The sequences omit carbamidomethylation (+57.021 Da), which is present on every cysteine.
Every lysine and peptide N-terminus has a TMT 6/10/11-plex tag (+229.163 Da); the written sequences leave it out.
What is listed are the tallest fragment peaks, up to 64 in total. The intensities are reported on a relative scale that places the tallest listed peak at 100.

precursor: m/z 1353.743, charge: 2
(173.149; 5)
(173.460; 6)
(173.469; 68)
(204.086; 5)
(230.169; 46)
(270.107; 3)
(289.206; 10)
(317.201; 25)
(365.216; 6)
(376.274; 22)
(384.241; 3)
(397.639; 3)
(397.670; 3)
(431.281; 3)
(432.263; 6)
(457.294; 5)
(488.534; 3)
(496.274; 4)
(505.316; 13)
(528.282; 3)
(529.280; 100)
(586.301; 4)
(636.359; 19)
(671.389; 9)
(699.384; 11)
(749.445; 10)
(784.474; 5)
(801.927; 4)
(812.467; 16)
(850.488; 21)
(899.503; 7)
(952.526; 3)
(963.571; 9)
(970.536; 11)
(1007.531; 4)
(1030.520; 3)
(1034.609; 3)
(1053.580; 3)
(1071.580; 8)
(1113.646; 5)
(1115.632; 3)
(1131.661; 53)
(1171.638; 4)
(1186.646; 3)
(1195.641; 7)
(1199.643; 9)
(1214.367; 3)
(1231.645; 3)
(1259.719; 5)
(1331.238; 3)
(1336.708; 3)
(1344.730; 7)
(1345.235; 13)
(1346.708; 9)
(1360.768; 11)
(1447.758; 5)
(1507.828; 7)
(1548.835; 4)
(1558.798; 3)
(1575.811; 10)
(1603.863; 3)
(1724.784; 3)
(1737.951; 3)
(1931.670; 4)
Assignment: SPN[+0.9840]GLLSATQFTQPALTLMEK (confidence 0.98)
Modifications: deamidation on N3; Elemental formula: C115[13C]8H202N26[15N]2O37S; Monoisotopic mass: 2705.4715 Da; Explained intensity: 76%; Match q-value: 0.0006; Source protein: Fatty acid synthase subunit beta (CTHT_0037750, G0S867); Location: 1798-1818; Order not fixed by the main ion series: P2-N3
Ion assignments: 230.169 tag ion, 270.107 int(PN[+0.9840]G), 289.206 a1, 317.201 b1, 376.274 y1, 496.274 int(PN[+0.9840]GLL), 505.316 y2, 529.280 b3, 586.301 b4, 636.359 y3, 671.389 a5, 699.384 b5, 749.445 y4, 784.474 a6, 812.467 b6, 850.488 y5, 899.503 b7, 952.526 b8-H2O, 963.571 y6, 970.536 b8, 1034.609 y7, 1053.580 b9-H2O, 1071.580 b9, 1113.646 y8-H2O, 1131.661 y8, 1186.646 y20-H2O++, 1195.641 y20++, 1199.643 b10, 1259.719 y9, 1344.730 prec-H2O++, 1345.235 prec-NH3++, 1346.708 b11, 1360.768 y10, 1447.758 b12, 1507.828 y11, 1558.798 b13-NH3, 1575.811 b13

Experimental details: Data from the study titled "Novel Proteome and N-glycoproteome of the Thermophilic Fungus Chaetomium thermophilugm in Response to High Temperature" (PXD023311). This sample is of Thermochaetoides thermophila origin. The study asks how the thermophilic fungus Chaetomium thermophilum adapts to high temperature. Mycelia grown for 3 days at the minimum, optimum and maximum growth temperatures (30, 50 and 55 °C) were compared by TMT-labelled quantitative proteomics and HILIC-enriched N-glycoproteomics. Proteins were cut into peptides with trypsin. Measured on Q Exactive Plus (HCD).